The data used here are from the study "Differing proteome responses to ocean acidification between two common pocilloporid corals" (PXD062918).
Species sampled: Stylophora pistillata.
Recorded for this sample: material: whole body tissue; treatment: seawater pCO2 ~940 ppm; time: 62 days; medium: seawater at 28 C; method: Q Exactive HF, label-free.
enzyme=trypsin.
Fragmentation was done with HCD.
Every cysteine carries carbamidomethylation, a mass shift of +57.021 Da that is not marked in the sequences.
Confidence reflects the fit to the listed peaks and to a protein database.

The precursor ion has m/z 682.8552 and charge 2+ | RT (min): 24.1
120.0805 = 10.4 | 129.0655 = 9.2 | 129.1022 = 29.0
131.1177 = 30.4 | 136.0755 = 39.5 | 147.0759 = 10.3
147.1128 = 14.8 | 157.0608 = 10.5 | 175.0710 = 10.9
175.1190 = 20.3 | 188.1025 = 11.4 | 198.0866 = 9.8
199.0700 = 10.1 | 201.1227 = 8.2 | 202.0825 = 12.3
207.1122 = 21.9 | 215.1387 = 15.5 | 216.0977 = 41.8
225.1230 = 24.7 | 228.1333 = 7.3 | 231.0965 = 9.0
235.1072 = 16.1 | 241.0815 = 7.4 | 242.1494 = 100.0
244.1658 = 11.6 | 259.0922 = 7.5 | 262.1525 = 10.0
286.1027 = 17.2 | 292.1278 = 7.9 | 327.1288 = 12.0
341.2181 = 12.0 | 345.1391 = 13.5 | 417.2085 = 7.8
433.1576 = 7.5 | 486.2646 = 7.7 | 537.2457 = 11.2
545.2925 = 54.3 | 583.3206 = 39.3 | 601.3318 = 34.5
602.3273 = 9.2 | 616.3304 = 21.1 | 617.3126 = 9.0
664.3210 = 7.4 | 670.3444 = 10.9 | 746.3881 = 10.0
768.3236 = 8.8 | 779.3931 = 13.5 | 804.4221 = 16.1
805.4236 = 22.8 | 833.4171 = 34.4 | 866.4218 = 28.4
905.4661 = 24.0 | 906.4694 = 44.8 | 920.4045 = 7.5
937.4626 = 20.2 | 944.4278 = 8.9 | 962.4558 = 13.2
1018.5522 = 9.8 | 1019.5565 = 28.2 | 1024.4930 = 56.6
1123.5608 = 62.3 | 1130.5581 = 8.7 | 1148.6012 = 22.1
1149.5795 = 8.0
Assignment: LQVSASYAPTAEK (99%)
Monoisotopic mass: 1363.6983 Da | From protein: Nuclear pore complex protein Nup133 (Nup133, A0A2B4SA69) | Taxon: Stylophora pistillata | Order not shown by the fragments: L1-Q2, P9-E12
Peak assignments: 129.1022 = y1-H2O; 136.0755 = Imm-Y; 147.1128 = y1; 225.1230 = b2-NH3; 242.1494 = b2; 341.2181 = b3; 545.2925 = y5; 616.3304 = y6; 617.3126 = y12-H2O++; 779.3931 = y7; 866.4218 = y8; 937.4626 = y9; 1024.4930 = y10; 1123.5608 = y11
Probably mixed in: NTELTSQDIVSR, charge 2, m/z 681.85; its peaks: 175.1190 = y1; 216.0977 = b2; 262.1525 = y2; 345.1391 = b3; 804.4221 = y7; 905.4661 = y8; 1018.5522 = y9